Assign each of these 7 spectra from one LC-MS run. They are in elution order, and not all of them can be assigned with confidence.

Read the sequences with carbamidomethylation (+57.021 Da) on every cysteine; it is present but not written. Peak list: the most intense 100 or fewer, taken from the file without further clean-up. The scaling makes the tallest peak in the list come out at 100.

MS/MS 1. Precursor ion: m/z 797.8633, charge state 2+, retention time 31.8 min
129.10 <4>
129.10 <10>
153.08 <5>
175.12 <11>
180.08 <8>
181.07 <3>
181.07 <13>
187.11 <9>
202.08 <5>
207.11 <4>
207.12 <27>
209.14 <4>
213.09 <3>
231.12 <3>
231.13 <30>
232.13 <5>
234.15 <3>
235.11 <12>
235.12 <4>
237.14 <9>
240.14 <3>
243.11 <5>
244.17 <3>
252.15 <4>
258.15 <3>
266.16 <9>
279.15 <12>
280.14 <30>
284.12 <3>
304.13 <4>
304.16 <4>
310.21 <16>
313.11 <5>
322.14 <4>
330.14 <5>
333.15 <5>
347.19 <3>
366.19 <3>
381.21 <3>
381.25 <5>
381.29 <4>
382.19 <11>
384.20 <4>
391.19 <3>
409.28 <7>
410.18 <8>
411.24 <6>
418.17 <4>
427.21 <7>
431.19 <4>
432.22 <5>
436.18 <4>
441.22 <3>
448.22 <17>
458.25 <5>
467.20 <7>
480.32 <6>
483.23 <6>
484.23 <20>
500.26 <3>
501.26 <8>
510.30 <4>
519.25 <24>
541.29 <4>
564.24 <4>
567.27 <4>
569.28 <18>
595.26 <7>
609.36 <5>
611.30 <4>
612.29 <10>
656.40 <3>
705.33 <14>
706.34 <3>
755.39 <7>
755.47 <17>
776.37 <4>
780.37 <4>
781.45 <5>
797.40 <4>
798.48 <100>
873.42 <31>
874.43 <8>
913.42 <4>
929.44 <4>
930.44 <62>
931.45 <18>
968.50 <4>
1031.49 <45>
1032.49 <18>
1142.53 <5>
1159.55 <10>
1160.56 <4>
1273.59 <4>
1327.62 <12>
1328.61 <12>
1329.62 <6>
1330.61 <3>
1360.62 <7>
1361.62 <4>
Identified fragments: y1+ (175.12) | y2+ (304.16) | y3+ (391.19) | y4+ (448.22) | y5+ (519.25) | y6+ (705.33) | y7+ (776.37) | y8+ (873.42) | y9+ (930.44) | y10+ (1031.49) | y11+ (1159.55) | y12+ (1273.59) | y13+ (1360.62) | b2+ (235.11) | b3+ (322.14) | b4+ (436.18) | b5+ (564.24) | y4-NH3+ (431.19) | y9-NH3+ (913.42) | y11-NH3+ (1142.53) | b3-H2O+ (304.13) | b4-H2O+ (418.17) | a2+ (207.12) | SNQ internal (330.14) | PAWAG internal (483.23) | y6+ iso1 (706.34) | y8+ iso1 (874.43) | y9+ iso1 (931.45) | y10+ iso1 (1032.49) | y11+ iso1 (1160.56) | y13+ iso1 (1361.62)
Leading candidate: SFSNQTGPAWAGSER (confidence 99%)
Precursor mass error: -3.2 ppm

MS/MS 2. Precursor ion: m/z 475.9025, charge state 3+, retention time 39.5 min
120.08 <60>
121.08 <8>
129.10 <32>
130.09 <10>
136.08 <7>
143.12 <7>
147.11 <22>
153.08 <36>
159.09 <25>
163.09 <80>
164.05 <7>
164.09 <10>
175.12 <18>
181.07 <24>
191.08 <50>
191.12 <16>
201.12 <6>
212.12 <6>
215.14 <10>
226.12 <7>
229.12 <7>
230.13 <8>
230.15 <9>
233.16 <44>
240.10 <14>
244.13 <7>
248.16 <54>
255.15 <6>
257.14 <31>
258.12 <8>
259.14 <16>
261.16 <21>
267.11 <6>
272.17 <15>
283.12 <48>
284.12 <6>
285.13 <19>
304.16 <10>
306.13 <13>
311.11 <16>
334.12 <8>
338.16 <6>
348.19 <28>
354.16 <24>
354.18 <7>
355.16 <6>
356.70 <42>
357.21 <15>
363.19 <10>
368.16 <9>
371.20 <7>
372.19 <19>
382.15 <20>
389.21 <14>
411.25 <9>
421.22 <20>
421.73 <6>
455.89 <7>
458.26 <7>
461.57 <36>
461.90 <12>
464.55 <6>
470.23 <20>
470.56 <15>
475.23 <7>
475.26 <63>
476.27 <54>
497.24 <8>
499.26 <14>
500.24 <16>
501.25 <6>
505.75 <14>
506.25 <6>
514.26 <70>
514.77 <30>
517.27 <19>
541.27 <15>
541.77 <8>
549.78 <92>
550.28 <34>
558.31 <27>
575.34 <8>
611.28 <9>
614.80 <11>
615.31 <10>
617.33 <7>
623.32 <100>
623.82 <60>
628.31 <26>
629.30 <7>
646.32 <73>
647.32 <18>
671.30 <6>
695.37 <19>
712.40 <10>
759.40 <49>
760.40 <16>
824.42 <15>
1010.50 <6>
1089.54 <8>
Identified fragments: y1+ (175.12) | y2+ (272.17) | y4+ (575.34) | y5+ (712.40) | y5++ (356.70) | y6++ (421.22) | y7++ (514.26) | y8++ (549.78) | y9++ (623.32) | b1+ (181.07) | y2-NH3+ (255.15) | y3-NH3+ (411.25) | y4-NH3+ (558.31) | y5-NH3+ (695.37) | y5-NH3++ (348.19) | y6-NH3+ (824.42) | y7-NH3+ (1010.50) | y7-NH3++ (505.75) | y8-NH3++ (541.27) | y9-NH3++ (614.80) | a1+ (153.08) | precursor-NH3+++ (470.23) | immonium F (120.08) | immonium W (159.09) | immonium F iso1 (121.08) | y5++ iso1 (357.21) | y6++ iso1 (421.73) | precursor-NH3+++ iso1 (470.56) | y7-NH3++ iso1 (506.25) | y7++ iso1 (514.77) | y8-NH3++ iso1 (541.77) | y8++ iso1 (550.28) | y9-NH3++ iso1 (615.31) | y9++ iso1 (623.82)
Leading candidate: [Carbamyl]-HFAWEHFRPR (confidence 99%)
Precursor mass error: +0.4 ppm

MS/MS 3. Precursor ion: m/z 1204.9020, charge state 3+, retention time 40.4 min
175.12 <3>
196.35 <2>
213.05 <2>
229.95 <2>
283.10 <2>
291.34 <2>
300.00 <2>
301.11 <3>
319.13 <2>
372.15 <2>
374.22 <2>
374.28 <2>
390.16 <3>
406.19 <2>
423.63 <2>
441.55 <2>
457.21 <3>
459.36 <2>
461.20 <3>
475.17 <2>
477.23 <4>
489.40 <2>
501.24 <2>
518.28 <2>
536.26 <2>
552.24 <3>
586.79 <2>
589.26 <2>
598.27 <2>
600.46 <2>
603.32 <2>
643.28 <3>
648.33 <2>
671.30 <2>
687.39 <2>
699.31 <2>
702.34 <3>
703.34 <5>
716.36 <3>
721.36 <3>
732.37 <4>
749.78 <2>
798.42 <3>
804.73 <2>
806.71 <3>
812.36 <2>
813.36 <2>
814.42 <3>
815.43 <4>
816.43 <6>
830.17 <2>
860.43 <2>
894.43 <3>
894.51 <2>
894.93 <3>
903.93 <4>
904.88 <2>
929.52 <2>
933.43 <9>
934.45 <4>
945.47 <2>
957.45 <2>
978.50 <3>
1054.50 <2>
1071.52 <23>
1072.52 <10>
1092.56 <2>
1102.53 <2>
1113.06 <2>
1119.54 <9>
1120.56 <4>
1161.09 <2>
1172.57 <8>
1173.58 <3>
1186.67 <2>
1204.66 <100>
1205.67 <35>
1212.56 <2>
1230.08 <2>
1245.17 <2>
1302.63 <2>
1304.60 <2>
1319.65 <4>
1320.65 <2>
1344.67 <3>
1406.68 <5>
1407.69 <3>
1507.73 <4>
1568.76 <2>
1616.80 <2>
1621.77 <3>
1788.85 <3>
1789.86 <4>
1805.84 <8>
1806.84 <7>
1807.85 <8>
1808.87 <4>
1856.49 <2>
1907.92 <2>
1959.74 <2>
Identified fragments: y1+ (175.12) | y3+ (374.22) | y5+ (603.32) | y6+ (732.37) | y7+ (860.43) | y9+ (1071.52) | y9++ (536.26) | y10+ (1172.57) | y10++ (586.79) | y11+ (1319.65) | y12+ (1406.68) | y13+ (1507.73) | y14+ (1621.77) | y16+ (1805.84) | b3+ (319.13) | b4+ (390.16) | b5+ (461.20) | b8+ (812.36) | b11+ (1119.54) | b13+ (1344.67) | y8-NH3+ (957.45) | y9-NH3+ (1054.50) | y11-NH3+ (1302.63) | y16-NH3+ (1788.85) | y16-H2O++ (894.43) | b3-H2O+ (301.11) | b4-H2O+ (372.15) | b18-H2O+ (1789.86) | b24-NH3++ (1212.56) | precursor++ (1806.84) | PQTSS internal (501.24) | b8+ iso1 (813.36) | y16-H2O++ iso1 (894.93) | y9+ iso1 (1072.52) | y10+ iso1 (1173.58) | y11+ iso1 (1320.65) | y12+ iso1 (1407.69)
Leading candidate: [Carbamyl]-STSAAVDHPPLPQTSSSTPSNTSFTPNQETQAQR (confidence 99%)
Precursor mass error: +3.2 ppm

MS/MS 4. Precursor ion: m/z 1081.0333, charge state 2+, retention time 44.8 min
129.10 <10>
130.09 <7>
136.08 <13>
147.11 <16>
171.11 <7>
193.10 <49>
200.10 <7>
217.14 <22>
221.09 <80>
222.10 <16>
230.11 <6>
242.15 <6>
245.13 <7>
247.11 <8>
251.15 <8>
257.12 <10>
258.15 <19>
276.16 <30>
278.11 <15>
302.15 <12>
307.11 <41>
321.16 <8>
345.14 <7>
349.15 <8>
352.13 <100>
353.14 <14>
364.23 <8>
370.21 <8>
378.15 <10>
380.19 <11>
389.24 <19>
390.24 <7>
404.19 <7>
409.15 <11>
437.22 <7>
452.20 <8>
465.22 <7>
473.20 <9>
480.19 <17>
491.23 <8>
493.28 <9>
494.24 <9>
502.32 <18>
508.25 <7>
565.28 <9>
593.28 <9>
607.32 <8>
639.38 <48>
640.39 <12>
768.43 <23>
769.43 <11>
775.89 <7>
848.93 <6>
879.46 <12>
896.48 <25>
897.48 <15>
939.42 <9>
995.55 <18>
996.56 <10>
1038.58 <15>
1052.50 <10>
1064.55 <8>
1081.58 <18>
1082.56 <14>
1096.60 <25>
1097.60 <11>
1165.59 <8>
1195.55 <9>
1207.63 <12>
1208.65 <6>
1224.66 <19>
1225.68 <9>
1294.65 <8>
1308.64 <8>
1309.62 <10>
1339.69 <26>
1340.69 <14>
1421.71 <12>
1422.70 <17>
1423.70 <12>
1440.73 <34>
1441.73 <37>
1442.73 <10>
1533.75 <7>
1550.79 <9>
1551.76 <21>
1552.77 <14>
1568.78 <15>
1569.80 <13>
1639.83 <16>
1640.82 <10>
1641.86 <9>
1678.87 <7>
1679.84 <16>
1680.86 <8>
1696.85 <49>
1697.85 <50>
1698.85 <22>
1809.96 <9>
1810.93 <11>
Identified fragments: y1+ (147.11) | y2+ (276.16) | y3+ (389.24) | y4+ (502.32) | y5+ (639.38) | y6+ (768.43) | y7+ (896.48) | y8+ (995.55) | y9+ (1096.60) | y10+ (1224.66) | y11+ (1339.69) | y12+ (1440.73) | y13+ (1568.78) | y14+ (1639.83) | y15+ (1696.85) | y15++ (848.93) | b2+ (221.09) | b3+ (352.13) | b4+ (465.22) | b6+ (593.28) | y1-H2O+ (129.10) | y1-NH3+ (130.09) | y2-H2O+ (258.15) | y7-NH3+ (879.46) | y10-NH3+ (1207.63) | y13-H2O+ (1550.79) | y13-NH3+ (1551.76) | y13-H2O++ (775.89) | y15-NH3+ (1679.84) | a2+ (193.10) | a4+ (437.22) | a6+ (565.28) | IG internal (171.11) | AQ internal (200.10) | MI-CO internal (217.14) | QT internal (230.11) | IGA internal (242.15) | MI internal (245.13) | HL internal (251.15) | GAQ internal (257.12) | MIG internal (302.15) | QTD internal (345.14) | HLI internal (364.23) | IGAQ internal (370.21) | EHL internal (380.19) | QTDQ internal (473.20) | EHLI internal (493.28) | QEHL internal (508.25) | immonium Y (136.08) | b2+ iso1 (222.10) | b3+ iso1 (353.14) | y3+ iso1 (390.24) | y5+ iso1 (640.39) | y6+ iso1 (769.43) | y7+ iso1 (897.48) | y8+ iso1 (996.56) | y9+ iso1 (1097.60) | y11+ iso1 (1340.69) | y12+ iso1 (1441.73) | y12+ iso2 (1442.73) | y13-NH3+ iso1 (1552.77) | y15+ iso1 (1697.85) | y15+ iso2 (1698.85)
Leading candidate: GYMIGAQTDQTVQEHLIEK (confidence 99%)
Precursor mass error: -0.0 ppm

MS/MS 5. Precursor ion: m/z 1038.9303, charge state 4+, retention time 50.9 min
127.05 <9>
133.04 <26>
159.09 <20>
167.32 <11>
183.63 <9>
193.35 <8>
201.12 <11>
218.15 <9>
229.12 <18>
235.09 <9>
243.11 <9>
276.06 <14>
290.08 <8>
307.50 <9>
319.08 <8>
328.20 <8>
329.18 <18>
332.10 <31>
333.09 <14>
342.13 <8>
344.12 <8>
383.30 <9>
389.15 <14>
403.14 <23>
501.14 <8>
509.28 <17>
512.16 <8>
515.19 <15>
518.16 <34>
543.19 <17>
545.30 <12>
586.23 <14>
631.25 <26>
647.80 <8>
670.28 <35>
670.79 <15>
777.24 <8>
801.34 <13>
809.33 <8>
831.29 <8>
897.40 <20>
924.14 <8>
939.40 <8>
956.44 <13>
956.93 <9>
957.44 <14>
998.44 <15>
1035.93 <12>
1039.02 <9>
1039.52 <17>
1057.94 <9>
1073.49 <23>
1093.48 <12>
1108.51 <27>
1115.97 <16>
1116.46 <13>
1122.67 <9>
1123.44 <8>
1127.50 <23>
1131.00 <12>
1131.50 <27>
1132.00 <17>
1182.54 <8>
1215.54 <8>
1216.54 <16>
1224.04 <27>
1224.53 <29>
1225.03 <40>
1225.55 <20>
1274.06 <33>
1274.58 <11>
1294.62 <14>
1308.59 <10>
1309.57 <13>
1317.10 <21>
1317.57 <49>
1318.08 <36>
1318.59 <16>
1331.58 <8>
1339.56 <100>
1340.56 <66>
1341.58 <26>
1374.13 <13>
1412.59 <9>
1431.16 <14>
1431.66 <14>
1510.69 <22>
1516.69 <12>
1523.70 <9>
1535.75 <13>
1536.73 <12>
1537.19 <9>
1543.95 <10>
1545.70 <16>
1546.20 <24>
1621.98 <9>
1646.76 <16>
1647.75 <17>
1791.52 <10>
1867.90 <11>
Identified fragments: y2+ (218.15) | y4+ (509.28) | y7+ (897.40) | y8+ (998.44) | y9+ (1127.50) | y11+ (1339.56) | y11++ (670.28) | y14+ (1646.76) | y16++ (956.44) | y18++ (1073.49) | y19++ (1131.00) | y20++ (1224.04) | y22++ (1317.10) | y24++ (1431.16) | y26++ (1516.69) | b2+ (229.12) | b3+ (389.15) | b6+ (631.25) | y3-NH3+ (329.18) | y20-NH3++ (1215.54) | y22-NH3++ (1308.59) | b5-NH3+ (543.19) | a2+ (201.12) | CGN internal (332.10) | DCG internal (333.09) | PDE internal (342.13) | GGND internal (344.12) | CGNA internal (403.14) | immonium C(cam) (133.04) | immonium W (159.09) | y11++ iso1 (670.79) | y19++ iso1 (1131.50) | y19++ iso2 (1132.00) | y11+ iso1 (1340.56) | y24++ iso1 (1431.66) | y14+ iso1 (1647.75)
Leading candidate: IDCGNAGSCEGGNDLSVWDYAHQHGIPDETCNNYQAK (confidence 90%)
Precursor mass error: -3.6 ppm

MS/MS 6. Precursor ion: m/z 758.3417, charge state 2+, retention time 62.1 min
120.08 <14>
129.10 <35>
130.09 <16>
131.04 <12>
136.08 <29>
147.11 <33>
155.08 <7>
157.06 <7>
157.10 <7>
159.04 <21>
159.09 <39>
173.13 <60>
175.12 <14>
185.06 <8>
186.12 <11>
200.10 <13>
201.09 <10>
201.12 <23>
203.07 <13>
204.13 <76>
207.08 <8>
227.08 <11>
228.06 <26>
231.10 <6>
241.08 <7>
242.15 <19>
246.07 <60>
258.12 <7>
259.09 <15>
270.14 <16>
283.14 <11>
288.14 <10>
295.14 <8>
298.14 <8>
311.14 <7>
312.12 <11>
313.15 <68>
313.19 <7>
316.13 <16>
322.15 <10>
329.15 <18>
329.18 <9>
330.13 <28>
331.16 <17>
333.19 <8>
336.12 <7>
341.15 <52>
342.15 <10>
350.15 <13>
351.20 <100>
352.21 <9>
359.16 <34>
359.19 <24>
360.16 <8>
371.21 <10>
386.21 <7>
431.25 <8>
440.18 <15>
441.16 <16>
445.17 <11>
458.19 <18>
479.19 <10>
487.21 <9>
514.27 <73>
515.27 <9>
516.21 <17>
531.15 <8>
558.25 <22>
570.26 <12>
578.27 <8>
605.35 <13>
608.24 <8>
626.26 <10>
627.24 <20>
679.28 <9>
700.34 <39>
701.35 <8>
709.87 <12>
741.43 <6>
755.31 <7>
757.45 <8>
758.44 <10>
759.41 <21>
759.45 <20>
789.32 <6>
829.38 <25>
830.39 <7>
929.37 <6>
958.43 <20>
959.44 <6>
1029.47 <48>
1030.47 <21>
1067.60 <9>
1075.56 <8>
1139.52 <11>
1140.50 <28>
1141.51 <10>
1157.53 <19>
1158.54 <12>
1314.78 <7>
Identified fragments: y1+ (147.11) | y2+ (204.13) | y3+ (351.20) | y4+ (514.27) | y5+ (700.34) | y6+ (829.38) | y7+ (958.43) | y8+ (1029.47) | y9+ (1157.53) | b1+ (159.04) | b2+ (246.07) | b3+ (359.16) | b4+ (487.21) | b5+ (558.25) | y1-H2O+ (129.10) | y1-NH3+ (130.09) | y2-H2O+ (186.12) | y3-H2O+ (333.19) | y9-H2O+ (1139.52) | y9-NH3+ (1140.50) | y9-H2O++ (570.26) | b2-H2O+ (228.06) | b3-H2O+ (341.15) | a1+ (131.04) | a3+ (331.16) | SI-CO internal (173.13) | QA internal (200.10) | AE internal (201.09) | SI internal (201.12) | EE-CO internal (231.10) | EE-H2O internal (241.08) | IQ internal (242.15) | EE internal (259.09) | YF-CO internal (283.14) | EW-CO internal (288.14) | YF internal (311.14) | AEE-H2O internal (312.12) | IQA internal (313.19) | EW internal (316.13) | WY-CO internal (322.15) | QAE internal (329.15) | SIQ internal (329.18) | AEE internal (330.13) | WY internal (350.15) | EEW internal (445.17) | QAEE internal (458.19) | EWY internal (479.19) | AEEW internal (516.21) | EEWY internal (608.24) | EWYF internal (626.26) | immonium F (120.08) | immonium Y (136.08) | immonium W (159.09) | b3-H2O+ iso1 (342.15) | y3+ iso1 (352.21) | b3+ iso1 (360.16) | y4+ iso1 (515.27) | y5+ iso1 (701.35) | y6+ iso1 (830.39) | y7+ iso1 (959.44) | y8+ iso1 (1030.47) | y9-NH3+ iso1 (1141.51) | y9+ iso1 (1158.54)
Leading candidate: [Carbamyl]-DSIQAEEWYFGK (confidence 99%)
Precursor mass error: +0.7 ppm

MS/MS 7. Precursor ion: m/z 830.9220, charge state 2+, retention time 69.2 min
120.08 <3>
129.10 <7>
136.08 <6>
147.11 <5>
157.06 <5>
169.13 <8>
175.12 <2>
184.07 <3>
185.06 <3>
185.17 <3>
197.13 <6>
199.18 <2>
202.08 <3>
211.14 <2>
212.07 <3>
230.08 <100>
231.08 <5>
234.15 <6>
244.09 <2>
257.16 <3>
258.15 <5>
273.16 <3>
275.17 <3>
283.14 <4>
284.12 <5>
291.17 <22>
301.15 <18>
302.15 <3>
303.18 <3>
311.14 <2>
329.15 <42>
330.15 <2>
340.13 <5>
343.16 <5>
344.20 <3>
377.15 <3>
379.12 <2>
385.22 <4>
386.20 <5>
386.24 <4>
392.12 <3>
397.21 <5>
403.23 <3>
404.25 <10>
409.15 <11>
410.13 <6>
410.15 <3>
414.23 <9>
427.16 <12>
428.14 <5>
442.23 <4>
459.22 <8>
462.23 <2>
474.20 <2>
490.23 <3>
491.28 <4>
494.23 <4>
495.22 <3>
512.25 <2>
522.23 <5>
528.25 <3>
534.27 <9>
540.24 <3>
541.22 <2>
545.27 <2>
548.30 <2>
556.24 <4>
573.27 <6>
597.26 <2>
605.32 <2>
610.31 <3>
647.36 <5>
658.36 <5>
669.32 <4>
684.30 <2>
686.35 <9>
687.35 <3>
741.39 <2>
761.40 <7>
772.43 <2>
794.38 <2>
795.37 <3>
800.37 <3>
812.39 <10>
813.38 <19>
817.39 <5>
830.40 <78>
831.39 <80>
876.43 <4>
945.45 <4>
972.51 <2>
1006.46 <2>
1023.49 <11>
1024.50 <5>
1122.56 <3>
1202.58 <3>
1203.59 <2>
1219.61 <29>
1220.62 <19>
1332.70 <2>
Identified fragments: y1+ (147.11) | y2+ (275.17) | y3+ (403.23) | y4+ (534.27) | y5+ (647.36) | y6+ (761.40) | y7+ (876.43) | y8+ (1023.49) | y8++ (512.25) | y9+ (1122.56) | y10+ (1219.61) | y10++ (610.31) | y11+ (1332.70) | b2+ (230.08) | b3+ (329.15) | b4+ (442.23) | y1-H2O+ (129.10) | y2-H2O+ (257.16) | y2-NH3+ (258.15) | y3-H2O+ (385.22) | y3-NH3+ (386.20) | y8-NH3+ (1006.46) | y10-NH3+ (1202.58) | b2-H2O+ (212.07) | b3-H2O+ (311.14) | a2+ (202.08) | a3+ (301.15) | a4+ (414.23) | PV-CO internal (169.13) | PV internal (197.13) | LP internal (211.14) | DNL internal (343.16) | PVF internal (344.20) | FDN internal (377.15) | PVFD internal (459.22) | DNLM internal (474.20) | FDNL internal (490.23) | PVFDN internal (573.27) | PVFDNL internal (686.35) | immonium F (120.08) | b2+ iso1 (231.08) | a3+ iso1 (302.15) | b3+ iso1 (330.15) | PVFDNL internal iso1 (687.35) | y8+ iso1 (1024.50) | y10-NH3+ iso1 (1203.59) | y10+ iso1 (1220.62)
Leading candidate: N[Deamidated]NVLPVFDNLMQQK (confidence 65%) / NN[Deamidated]VLPVFDNLMQQK (confidence 30%)
Positional isomers that this scan does not fully resolve.

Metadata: The sample originates from Homo sapiens. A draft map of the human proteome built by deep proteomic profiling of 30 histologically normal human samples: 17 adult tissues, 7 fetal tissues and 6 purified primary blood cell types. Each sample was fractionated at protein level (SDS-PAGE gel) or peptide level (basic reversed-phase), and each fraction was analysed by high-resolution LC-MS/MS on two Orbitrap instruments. Sample conditions: clinical group: histologically normal; time: adult; material: monocytes; extract: basic reversed-phase peptide fractionation; method: basic reversed-phase fractionation, LTQ Orbitrap Elite; fraction: 16. The fragments were produced by HCD.